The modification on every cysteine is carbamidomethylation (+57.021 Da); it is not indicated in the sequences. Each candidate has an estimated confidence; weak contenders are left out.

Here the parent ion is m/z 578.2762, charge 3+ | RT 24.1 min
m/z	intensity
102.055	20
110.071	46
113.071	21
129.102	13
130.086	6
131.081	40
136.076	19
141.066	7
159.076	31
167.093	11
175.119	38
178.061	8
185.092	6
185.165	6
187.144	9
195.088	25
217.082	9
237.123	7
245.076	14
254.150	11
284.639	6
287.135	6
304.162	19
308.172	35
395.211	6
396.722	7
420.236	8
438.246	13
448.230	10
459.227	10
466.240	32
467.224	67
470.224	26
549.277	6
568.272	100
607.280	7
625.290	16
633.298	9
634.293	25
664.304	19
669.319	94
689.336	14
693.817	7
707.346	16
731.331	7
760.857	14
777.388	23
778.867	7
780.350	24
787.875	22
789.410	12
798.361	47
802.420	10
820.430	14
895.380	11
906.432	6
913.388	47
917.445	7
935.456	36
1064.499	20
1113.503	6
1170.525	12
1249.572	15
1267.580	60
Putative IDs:
* GTLGHPGSLDETTYER (firm, 99%)
Monoisotopic mass: 1731.8064 Da
Precursor error: +0.2 ppm
Bonds covered: 13 of 15
Protein match: Frataxin, mitochondrial (FXN, Q16595)
Species: Homo sapiens
Precursor neutral mass: 1731.807 Da
Specificity: one end was not made by the enzyme
Ions assigned: 175.119: y1 | 304.162: y2 | 467.224: y3 | 568.272: y4 | 284.639: y4^2+ | 669.319: y5 | 798.361: y6 | 913.388: y7 | 1113.503: y9 | 1170.525: y10 | 1267.580: y11 | 634.293: y11^2+ | 731.331: y13^2+ | 787.875: y14^2+ | 159.076: b2 | 466.240: b5 | 707.346: b8 | 820.430: b9 | 935.456: b10 | 1064.499: b11 | 287.135: y2-NH3 | 780.350: y6-H2O | 895.380: y7-H2O | 1249.572: y11-H2O | 625.290: y11-H2O^2+ | 693.817: y12-H2O^2+ | 778.867: y14-H2O^2+ | 141.066: b2-H2O | 254.150: b3-H2O | 448.230: b5-H2O | 689.336: b8-H2O | 802.420: b9-H2O | 917.445: b10-H2O | 459.227: b10-H2O^2+ | 131.081: a2 | 438.246: a5 | 167.093: internal GH-CO | 195.088: internal GH | 217.082: internal DE-CO | 245.076: internal DE | 308.172: internal LGH | 470.224: internal PGSLD | 102.055: immonium E | 110.071: immonium H | 136.076: immonium Y

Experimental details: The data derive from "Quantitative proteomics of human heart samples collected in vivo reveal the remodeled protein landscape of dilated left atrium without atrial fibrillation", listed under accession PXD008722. The sample was obtained from Homo sapiens. Experimental condition: material: right atrium biopsy; clinical group: mitral valve regurgitation; fraction: 6. The protease used was trypsin. The spectra come from Q Exactive, and fragmentation was by HCD.